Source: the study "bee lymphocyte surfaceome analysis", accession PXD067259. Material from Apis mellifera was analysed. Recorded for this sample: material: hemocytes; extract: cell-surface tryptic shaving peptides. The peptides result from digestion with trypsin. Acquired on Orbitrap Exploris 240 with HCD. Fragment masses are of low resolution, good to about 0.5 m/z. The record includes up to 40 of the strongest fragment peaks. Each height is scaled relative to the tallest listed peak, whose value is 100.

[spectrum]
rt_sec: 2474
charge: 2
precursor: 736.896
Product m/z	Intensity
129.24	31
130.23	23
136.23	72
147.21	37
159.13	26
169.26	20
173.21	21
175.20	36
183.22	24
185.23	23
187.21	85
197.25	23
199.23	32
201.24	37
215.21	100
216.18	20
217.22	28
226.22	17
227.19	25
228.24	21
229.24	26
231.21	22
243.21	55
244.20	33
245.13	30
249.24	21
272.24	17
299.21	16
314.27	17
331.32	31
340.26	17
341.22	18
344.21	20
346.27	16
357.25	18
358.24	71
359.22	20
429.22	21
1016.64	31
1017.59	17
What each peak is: y1 +K (147.21) | y3 +AL (331.32) | y9 (1016.64) | b2 +LE (243.21) | b3 +D (358.24) | y1-18 (129.24) | y3-17 (314.27) | b2-17 (226.22) | b3-18 (340.26) | b3-17 (341.22) | a2 (215.21) | a4 (429.22) | b3 13C (359.22) | y9 13C (1017.59)
Best match: LEDVTDELNIALK - likely